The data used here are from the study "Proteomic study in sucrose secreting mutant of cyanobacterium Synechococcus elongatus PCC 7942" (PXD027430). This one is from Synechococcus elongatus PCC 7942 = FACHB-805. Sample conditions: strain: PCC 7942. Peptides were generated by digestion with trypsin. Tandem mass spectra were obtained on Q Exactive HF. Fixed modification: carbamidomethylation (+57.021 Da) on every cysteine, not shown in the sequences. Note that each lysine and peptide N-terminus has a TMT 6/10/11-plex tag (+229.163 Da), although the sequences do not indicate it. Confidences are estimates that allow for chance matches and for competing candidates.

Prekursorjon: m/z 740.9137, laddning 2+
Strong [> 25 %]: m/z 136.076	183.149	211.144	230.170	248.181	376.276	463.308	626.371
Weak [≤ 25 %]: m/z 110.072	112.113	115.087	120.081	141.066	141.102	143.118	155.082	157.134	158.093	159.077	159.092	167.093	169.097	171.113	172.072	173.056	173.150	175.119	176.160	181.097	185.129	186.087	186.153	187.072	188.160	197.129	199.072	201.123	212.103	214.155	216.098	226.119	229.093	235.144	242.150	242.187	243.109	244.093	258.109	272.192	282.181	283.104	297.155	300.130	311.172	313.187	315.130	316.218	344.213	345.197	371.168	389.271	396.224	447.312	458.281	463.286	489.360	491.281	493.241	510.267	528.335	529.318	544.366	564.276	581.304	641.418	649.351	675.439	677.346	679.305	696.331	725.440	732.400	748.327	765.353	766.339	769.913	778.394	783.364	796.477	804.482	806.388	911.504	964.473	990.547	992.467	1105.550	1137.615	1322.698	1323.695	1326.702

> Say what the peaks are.
376.276,y1 +K
489.360,y2 +L
675.439,y3 +W
804.482,y4 +E
990.547,y6 +GE
1137.615,y7 +F
344.213,b1 +N
491.281,b2 +F
677.346,b4 +GE
806.388,b5 +E
992.467,b6 +W
1105.550,b7 +L
316.218,a1
463.286,a2
649.351,a4
778.394,a5
964.473,a6
732.400,precursor-NH3 2+
120.081,Imm-F
159.092,Imm-W
230.170,whole tag

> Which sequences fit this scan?
#1 NFGEEWLK, 0.99

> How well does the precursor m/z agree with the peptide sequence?
The m/z should be 740.9137 in theory, so the error is +0.1 ppm.

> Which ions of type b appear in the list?
b1, b2, b4, b5, b6 and b7.

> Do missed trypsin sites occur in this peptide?
Zero missed sites.